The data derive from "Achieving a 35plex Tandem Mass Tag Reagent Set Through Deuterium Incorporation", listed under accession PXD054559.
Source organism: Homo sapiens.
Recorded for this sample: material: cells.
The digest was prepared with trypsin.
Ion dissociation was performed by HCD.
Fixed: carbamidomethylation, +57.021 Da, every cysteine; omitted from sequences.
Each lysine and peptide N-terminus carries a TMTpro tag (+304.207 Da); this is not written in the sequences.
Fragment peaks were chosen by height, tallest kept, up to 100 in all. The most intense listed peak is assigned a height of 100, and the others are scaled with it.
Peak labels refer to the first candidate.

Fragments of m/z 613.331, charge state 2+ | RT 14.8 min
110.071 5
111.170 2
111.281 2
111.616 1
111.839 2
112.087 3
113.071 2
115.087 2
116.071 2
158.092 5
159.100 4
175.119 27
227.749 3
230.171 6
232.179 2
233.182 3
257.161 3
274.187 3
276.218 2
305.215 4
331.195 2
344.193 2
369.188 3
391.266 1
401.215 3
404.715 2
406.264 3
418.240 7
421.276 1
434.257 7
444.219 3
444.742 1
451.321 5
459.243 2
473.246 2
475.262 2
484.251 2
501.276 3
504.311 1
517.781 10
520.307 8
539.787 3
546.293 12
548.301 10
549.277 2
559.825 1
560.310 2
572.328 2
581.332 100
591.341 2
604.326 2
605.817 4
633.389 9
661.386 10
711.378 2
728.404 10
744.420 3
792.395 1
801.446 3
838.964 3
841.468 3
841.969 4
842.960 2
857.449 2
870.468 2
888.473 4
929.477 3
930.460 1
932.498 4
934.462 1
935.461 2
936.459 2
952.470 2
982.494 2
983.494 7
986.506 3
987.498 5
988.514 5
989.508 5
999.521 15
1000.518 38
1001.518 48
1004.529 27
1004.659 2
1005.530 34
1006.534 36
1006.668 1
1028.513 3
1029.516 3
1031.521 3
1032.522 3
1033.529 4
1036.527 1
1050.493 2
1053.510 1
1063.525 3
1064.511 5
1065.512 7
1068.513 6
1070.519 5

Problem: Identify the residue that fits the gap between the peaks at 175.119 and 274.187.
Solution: That is a gap of 99.068, so it matches valine (V) (residue mass 99.068).

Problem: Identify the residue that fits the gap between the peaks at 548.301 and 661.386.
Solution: Spacing 113.085 -> leucine or isoleucine (L/I), residue mass 113.084.

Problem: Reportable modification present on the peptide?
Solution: Yes. Reportable: oxidation on M4.

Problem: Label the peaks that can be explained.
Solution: 175.12 -> y1 +R, 274.19 -> y2 +V, 418.24 -> y4 +GS, 434.26 -> b1 +E, 548.30 -> b2 +N, 661.39 -> b3 +L, 952.47 -> b6 +M(ox)GS, 158.09 -> y1-NH3, 257.16 -> y2-NH3, 344.19 -> y3-NH3, 401.22 -> y4-NH3, 501.28 -> y5-CH4SO, 728.40 -> y7-CH4SO, 744.42 -> b4-CH4SO, 801.45 -> b5-CH4SO, 888.47 -> b6-CH4SO, 934.46 -> b6-H2O, 1033.53 -> b7-H2O, 406.26 -> a1, 520.31 -> a2, 633.39 -> a3, 581.33 -> parent-CH4SO++, 604.33 -> parent-H2O++, 112.09 -> immonium R-NH3, 305.22 -> intact tag, 935.46 -> b6-H2O M+1, 936.46 -> b6-H2O M+2

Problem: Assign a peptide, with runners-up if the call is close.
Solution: {"ENLM(ox)GSVR": "near certain"}

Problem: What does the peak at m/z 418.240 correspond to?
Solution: The peak at m/z 418.240 belongs to y4, i.e. the last 4 residues (GSVR), charge 1+.

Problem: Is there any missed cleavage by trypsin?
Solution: Count: 0.